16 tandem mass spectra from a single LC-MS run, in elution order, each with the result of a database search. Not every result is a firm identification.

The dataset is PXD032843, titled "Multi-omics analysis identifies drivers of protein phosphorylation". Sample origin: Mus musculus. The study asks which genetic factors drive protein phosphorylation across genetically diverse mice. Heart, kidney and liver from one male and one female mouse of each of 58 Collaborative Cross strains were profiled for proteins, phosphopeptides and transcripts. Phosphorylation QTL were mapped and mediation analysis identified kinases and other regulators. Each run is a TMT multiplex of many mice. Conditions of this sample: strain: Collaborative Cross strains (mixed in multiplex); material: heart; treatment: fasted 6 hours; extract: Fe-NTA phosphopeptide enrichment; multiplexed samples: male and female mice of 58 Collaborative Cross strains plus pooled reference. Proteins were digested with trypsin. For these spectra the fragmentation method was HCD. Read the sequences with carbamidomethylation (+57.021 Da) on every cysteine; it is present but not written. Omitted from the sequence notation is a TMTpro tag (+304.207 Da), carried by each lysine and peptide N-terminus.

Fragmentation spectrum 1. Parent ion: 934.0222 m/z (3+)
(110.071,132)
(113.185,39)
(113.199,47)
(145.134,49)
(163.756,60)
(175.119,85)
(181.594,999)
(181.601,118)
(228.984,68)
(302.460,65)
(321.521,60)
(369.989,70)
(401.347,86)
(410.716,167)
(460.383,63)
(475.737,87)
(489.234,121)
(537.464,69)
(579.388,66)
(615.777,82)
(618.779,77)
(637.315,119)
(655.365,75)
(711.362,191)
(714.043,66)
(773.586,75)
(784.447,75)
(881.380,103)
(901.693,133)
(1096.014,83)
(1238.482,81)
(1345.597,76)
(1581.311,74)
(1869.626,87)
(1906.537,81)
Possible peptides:
* YQDHEEEDDGDS[+79.9663]DEDSHTHR | 0.90
Interpreted peaks:
  110.071 Imm-H
  175.119 y1+
  489.234 b5++
  637.315 y5+
  711.362 b3+
  881.380 y7+

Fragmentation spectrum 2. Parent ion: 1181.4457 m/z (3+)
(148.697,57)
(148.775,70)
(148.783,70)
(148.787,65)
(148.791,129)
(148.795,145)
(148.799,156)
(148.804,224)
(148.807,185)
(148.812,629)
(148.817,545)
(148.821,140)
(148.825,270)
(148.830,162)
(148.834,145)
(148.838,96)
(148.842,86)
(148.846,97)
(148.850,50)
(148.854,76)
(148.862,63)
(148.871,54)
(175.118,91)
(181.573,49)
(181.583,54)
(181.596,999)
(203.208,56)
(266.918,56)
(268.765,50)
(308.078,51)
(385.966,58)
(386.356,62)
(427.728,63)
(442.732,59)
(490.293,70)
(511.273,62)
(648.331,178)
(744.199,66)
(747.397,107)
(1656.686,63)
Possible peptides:
* QGY[+79.9663]EEEEDDDDDDGDDDSTEHVHQAHR | 0.35
* QGYEEEEDDDDDDGDDDS[+79.9663]TEHVHQAHR | 0.20
* QGYEEEEDDDDDDGDDDST[+79.9663]EHVHQAHR | 0.05
Positional isomers that this scan does not fully resolve.
Interpreted peaks for the leading candidate:
  175.118 y1+
  442.732 y7++
  490.293 b2+
  511.273 y4+
  648.331 y5+
  747.397 y6+

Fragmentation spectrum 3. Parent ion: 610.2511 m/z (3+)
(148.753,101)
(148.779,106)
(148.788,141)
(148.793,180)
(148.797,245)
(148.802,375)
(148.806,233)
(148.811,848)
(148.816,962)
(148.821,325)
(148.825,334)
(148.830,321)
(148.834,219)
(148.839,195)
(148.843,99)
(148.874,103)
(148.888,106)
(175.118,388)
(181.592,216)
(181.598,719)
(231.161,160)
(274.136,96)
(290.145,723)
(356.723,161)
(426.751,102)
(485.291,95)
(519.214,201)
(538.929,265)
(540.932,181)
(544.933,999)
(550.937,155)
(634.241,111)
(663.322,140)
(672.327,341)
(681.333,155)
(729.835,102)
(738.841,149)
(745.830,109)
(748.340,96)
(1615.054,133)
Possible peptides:
* RLS[+79.9663]S[+79.9663]GTEDGGDDR | 0.35
* RLSS[+79.9663]GT[+79.9663]EDGGDDR | 0.35
* RLS[+79.9663]SGT[+79.9663]EDGGDDR | 0.20
Positional isomers that this scan does not fully resolve.
Interpreted peaks for the leading candidate:
  175.118 y1+
  231.161 b1++
  290.145 y2+
  519.214 y5+
  634.241 y6+

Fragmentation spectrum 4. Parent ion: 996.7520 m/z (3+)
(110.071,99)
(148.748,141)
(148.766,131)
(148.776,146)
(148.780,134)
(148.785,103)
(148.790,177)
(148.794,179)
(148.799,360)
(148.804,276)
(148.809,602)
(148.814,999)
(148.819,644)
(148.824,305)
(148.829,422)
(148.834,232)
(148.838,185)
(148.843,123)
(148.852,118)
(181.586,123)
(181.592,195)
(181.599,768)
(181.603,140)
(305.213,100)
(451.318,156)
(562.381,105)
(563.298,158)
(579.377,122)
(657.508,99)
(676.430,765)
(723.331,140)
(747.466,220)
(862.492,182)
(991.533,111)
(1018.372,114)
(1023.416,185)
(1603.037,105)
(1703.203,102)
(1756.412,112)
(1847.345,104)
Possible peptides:
* EECS[+79.9663]S[+79.9663]TESTQQEHEDAPGAK | 0.20
* EECS[+79.9663]STES[+79.9663]TQQEHEDAPGAK | 0.20
* EECSS[+79.9663]TES[+79.9663]TQQEHEDAPGAK | 0.15
* EECS[+79.9663]ST[+79.9663]ESTQQEHEDAPGAK | 0.10
Positional isomers that this scan does not fully resolve.
Interpreted peaks for the leading candidate:
  110.071 Imm-H
  305.213 intact tag
  451.318 y1+
  563.298 b2+
  579.377 y3+
  676.430 y4+
  723.331 b3+
  747.466 y5+
  862.492 y6+
  991.533 y7+

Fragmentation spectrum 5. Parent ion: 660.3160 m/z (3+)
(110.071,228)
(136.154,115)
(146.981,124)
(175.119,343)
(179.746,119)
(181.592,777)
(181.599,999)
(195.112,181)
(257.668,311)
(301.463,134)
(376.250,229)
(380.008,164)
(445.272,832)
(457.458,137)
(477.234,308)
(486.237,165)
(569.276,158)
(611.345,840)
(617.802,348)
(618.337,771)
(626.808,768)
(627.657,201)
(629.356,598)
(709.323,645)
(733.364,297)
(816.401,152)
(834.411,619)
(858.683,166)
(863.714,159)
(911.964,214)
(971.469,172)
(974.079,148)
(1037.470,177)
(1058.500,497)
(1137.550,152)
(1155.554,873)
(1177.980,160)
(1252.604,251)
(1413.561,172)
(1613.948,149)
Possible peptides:
* AS[+79.9663]PSPPSHTDGAMLAR | 0.98
Interpreted peaks:
  110.071 Imm-H
  175.119 y1+
  195.112 int(PP)
  376.250 b1+
  445.272 b2-H3PO4+
  477.234 y9-H2O++
  486.237 y9++
  569.276 y11-H2O++
  617.802 y12-H2O++
  618.337 y6+
  626.808 y12++
  627.657 precursor-H3PO4+++
  629.356 b4-H3PO4+
  709.323 b4-H2O+
  733.364 y7+
  816.401 y8-H2O+
  834.411 y8+
  971.469 y9+
  1058.500 y10+
  1137.550 y11-H2O+
  1155.554 y11+
  1252.604 y12+

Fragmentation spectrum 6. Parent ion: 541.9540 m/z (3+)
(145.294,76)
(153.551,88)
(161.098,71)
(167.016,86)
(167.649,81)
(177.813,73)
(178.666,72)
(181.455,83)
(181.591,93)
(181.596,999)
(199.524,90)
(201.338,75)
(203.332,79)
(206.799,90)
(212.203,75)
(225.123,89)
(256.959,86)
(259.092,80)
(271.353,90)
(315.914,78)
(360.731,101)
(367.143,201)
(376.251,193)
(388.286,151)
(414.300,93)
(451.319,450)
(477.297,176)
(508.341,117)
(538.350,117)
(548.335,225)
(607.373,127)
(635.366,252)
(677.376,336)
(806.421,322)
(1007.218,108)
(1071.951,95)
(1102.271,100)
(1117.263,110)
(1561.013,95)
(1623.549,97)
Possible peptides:
* ATAEEIS[+79.9663]SK | 0.95
Interpreted peaks:
  360.731 y4-H3PO4++
  376.251 b1+
  451.319 y1+
  477.297 b2+
  538.350 y2+
  548.335 b3+
  607.373 y3-H3PO4+
  677.376 b4+
  806.421 b5+

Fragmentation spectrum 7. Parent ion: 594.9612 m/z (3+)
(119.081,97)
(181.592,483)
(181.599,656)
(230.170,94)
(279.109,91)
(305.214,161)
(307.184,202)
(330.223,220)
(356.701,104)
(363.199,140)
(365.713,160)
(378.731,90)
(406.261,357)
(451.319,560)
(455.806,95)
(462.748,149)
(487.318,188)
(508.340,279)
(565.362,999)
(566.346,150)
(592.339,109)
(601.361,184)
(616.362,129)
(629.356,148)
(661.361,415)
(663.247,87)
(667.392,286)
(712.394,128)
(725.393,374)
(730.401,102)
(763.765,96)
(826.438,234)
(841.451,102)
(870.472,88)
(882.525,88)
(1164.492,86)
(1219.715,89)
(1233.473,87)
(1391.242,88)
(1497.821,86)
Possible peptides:
* TWS[+79.9663]PTTCGGK | 0.98
Interpreted peaks:
  305.214 intact tag
  363.199 y4++
  406.261 b1+
  451.319 y1+
  508.340 y2+
  565.362 y3+
  592.339 b2+
  661.361 b3-H3PO4+
  725.393 y4+
  826.438 y5+

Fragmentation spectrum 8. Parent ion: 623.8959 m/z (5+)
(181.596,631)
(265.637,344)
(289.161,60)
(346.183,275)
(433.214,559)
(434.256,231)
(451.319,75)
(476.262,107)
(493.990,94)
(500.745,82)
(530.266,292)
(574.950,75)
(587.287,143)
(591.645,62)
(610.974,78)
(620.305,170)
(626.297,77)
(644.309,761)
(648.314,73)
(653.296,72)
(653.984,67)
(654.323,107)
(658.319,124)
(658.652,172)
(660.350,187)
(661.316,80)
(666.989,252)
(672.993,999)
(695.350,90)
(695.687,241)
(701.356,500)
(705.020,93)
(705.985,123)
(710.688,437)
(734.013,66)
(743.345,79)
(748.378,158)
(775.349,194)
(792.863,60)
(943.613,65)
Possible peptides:
* EPELS[+79.9663]HSGSERPEHTGLLMGGPSGGGR | 0.75
* EPELSHS[+79.9663]GSERPEHTGLLMGGPSGGGR | 0.10
Positional isomers that this scan does not fully resolve.
Interpreted peaks for the leading candidate:
  265.637 y6++
  289.161 y3+
  346.183 y4+
  433.214 y5+
  434.256 b1+
  530.266 y6+
  587.287 y7+
  626.297 y8-H2O+
  644.309 y8+
  660.350 b3+
  743.345 b17+++
  748.378 b11-H3PO4++
  775.349 y9+

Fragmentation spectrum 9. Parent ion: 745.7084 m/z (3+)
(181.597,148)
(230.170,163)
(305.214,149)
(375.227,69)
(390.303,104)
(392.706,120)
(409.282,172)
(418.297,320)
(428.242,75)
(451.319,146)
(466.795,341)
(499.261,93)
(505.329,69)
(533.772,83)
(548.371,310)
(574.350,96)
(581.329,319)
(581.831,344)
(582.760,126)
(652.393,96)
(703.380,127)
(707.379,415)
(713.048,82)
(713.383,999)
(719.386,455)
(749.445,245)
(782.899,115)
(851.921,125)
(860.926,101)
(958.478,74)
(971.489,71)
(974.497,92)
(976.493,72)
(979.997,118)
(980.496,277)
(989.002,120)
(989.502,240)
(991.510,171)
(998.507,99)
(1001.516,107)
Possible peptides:
* LSS[+79.9663]GTEDGGDDRLPK | 0.75
* LSSGT[+79.9663]EDGGDDRLPK | 0.20
Positional isomers that this scan does not fully resolve.
Interpreted peaks for the leading candidate:
  305.214 intact tag
  390.303 a1+
  409.282 y4++
  418.297 b1+
  451.319 y1+
  466.795 y5++
  505.329 b2+
  548.371 y2+
  574.350 b3-H3PO4+
  581.329 y8++
  581.831 y8++ iso1
  713.048 precursor-H3PO4+++
  976.493 b7-H3PO4+

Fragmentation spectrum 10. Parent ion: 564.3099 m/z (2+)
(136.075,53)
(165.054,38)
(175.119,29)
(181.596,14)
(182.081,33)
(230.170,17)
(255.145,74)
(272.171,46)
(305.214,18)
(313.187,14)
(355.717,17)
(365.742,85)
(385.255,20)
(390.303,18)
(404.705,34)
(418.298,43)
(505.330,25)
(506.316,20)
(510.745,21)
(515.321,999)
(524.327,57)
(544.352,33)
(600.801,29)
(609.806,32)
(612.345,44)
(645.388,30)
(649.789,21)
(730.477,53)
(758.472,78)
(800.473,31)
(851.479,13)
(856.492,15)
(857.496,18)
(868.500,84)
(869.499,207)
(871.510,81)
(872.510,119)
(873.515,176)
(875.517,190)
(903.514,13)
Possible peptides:
* ISAS[+79.9663]LPR | 0.95
Interpreted peaks:
  175.119 y1+
  255.145 y2-NH3+
  272.171 y2+
  305.214 intact tag
  385.255 y3+
  390.303 a1+
  418.298 b1+
  505.330 b2+
  515.321 precursor-H3PO4++
  612.345 y6-H3PO4+
  645.388 b4-H3PO4+
  758.472 b5-H3PO4+

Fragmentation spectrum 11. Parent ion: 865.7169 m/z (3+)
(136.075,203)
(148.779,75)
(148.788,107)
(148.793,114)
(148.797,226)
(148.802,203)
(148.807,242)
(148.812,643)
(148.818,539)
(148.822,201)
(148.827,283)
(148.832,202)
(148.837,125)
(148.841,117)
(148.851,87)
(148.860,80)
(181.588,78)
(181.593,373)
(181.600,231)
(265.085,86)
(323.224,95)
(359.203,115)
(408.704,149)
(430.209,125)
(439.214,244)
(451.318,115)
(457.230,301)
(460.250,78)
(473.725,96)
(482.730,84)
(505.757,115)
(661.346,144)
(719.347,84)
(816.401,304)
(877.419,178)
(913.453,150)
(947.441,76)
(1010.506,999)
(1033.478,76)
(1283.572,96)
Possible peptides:
* TAS[+79.9663]DTDSSYCIPPPAGMTPSR | 0.45
* T[+79.9663]ASDTDSSYCIPPPAGMTPSR | 0.30
* TASDT[+79.9663]DSSYCIPPPAGMTPSR | 0.15
Positional isomers that this scan does not fully resolve.
Interpreted peaks for the leading candidate:
  136.075 Imm-Y
  359.203 y3+
  408.704 y8++
  457.230 y9++
  460.250 y4+
  505.757 y10++
  661.346 b4-H3PO4+
  719.347 y7+
  816.401 y8+
  877.419 b6-H3PO4+
  913.453 y9+
  1010.506 y10+

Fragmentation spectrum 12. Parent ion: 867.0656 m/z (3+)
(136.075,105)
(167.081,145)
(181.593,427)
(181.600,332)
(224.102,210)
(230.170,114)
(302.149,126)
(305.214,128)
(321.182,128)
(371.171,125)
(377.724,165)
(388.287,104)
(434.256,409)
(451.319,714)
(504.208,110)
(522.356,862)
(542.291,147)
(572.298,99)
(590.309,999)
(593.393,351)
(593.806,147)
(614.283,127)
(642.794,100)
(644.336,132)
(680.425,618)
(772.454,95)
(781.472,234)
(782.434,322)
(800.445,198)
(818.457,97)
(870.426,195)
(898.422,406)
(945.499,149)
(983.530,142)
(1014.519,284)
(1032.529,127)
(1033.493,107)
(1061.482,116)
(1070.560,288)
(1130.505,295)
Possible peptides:
* ESS[+79.9663]PLYS[+79.9663]PGFSDSTSAAK | 0.90
* ES[+79.9663]SPLYS[+79.9663]PGFSDSTSAAK | 0.10
Positional isomers that this scan does not fully resolve.
Interpreted peaks for the leading candidate:
  136.075 Imm-Y
  302.149 int(PGF)
  305.214 intact tag
  434.256 b1+
  451.319 y1+
  504.208 int(PGFSD)
  522.356 y2+
  590.309 b3-H3PO4+
  593.393 y3+
  680.425 y4+
  781.472 y5+
  800.445 b5-H3PO4+
  870.426 a5+
  898.422 b5+
  983.530 y7+
  1033.493 a6+
  1061.482 b6+
  1070.560 y8+
  1130.505 b7-H3PO4+

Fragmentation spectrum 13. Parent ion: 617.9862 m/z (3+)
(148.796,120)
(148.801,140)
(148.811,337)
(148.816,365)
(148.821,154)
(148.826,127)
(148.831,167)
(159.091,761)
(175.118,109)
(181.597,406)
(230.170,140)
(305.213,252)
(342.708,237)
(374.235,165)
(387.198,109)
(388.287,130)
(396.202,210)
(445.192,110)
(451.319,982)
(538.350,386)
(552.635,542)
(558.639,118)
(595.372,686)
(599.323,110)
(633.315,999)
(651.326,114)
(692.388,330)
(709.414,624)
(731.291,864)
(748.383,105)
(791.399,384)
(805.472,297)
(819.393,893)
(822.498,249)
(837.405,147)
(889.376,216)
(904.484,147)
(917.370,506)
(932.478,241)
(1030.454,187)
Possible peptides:
* S[+79.9663]GSDWILNGSK | 0.55
* SGS[+79.9663]DWILNGSK | 0.45
Positional isomers that this scan does not fully resolve.
Interpreted peaks for the leading candidate:
  159.091 Imm-W
  305.213 intact tag
  451.319 y1+
  538.350 y2+
  595.372 y3+
  633.315 b4-H3PO4+
  692.388 y4-NH3+
  709.414 y4+
  731.291 b4+
  805.472 y5-NH3+
  819.393 b5-H3PO4+
  822.498 y5+
  889.376 a5+
  917.370 b5+
  932.478 b6-H3PO4+
  1030.454 b6+

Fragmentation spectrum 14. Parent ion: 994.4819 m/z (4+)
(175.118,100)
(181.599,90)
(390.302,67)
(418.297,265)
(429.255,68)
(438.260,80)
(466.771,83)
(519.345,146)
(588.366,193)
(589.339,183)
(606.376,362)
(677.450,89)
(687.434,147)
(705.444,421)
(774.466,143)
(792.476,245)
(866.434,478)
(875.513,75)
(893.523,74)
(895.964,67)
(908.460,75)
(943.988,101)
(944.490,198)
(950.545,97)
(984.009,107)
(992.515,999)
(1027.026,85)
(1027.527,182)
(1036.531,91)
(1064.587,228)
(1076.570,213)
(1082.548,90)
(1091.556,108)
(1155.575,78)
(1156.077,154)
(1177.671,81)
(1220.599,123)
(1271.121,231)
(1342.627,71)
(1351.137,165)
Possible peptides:
* ITSVSTGNLCTEEQS[+79.9663]PPPRPEAYPIPTQTYTR | 0.99
Interpreted peaks:
  175.118 y1+
  390.302 a1+
  418.297 b1+
  519.345 b2+
  588.366 b3-H2O+
  606.376 b3+
  677.450 a4+
  687.434 b4-H2O+
  705.444 b4+
  774.466 b5-H2O+
  792.476 b5+
  866.434 y7+
  875.513 b6-H2O+
  893.523 b6+
  943.988 y16++
  944.490 y16++ iso1
  950.545 b7+
  984.009 y17-NH3++
  992.515 y17++
  1027.026 y18-H3PO4++
  1027.527 y18-H3PO4++ iso1
  1064.587 b8+
  1076.570 y9+
  1155.575 y20-H3PO4++
  1156.077 y20-H3PO4++ iso1
  1177.671 b9+

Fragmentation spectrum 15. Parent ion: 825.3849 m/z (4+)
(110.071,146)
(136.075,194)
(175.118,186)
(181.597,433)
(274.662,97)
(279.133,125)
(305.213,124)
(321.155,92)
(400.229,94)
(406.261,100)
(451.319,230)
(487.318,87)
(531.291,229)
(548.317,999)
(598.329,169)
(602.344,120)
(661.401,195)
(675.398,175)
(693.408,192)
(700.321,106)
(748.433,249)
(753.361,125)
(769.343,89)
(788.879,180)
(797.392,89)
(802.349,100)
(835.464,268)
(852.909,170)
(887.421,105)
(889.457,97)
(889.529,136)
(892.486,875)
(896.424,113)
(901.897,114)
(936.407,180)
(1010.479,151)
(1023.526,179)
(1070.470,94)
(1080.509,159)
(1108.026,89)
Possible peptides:
* S[+79.9663]LDSAETYSQHAQSLDGTMGSSIPLYR | 0.99
Interpreted peaks:
  110.071 Imm-H
  136.075 Imm-Y
  175.118 y1+
  274.662 y4++
  305.213 intact tag
  321.155 y2-NH3+
  487.318 b2-H3PO4+
  531.291 y4-NH3+
  548.317 y4+
  602.344 b3-H3PO4+
  661.401 y5+
  700.321 b3+
  748.433 y6+
  753.361 b11-H3PO4++
  769.343 b4-H2O+
  788.879 b12-H3PO4++
  802.349 b11++
  835.464 y7+
  852.909 b13-H3PO4++
  889.457 b6-H3PO4+
  892.486 y8+
  896.424 b14-H3PO4++
  901.897 b13++
  936.407 b14-H2O++
  1010.479 b16-H3PO4++
  1023.526 y9+
  1070.470 b7-H2O+

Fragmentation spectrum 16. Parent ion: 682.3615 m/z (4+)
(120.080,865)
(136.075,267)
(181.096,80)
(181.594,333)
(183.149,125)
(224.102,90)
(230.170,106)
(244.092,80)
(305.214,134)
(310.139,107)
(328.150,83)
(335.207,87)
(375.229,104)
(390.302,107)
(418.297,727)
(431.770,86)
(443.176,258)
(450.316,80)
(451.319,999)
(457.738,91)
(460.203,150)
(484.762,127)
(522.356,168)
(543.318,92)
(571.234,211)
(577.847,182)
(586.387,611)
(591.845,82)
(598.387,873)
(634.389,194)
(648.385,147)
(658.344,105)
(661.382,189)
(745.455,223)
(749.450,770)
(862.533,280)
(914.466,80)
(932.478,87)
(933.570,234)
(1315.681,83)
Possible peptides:
* LPAYLATS[+79.9663]PIPTEDQFFK | 0.90
* LPAYLAT[+79.9663]SPIPTEDQFFK | 0.10
Positional isomers that this scan does not fully resolve.
Interpreted peaks for the leading candidate:
  120.080 Imm-F
  136.075 Imm-Y
  244.092 int(DQ)
  305.214 intact tag
  310.139 int(PTE-H2O)
  328.150 int(PTE)
  390.302 a1+
  418.297 b1+
  443.176 int(PTED)
  451.319 y1+
  571.234 int(PTEDQ)
  586.387 b3+
  598.387 y2+
  658.344 y8++
  745.455 y3+
  749.450 b4+
  862.533 b5+
  933.570 b6+
  1315.681 y8+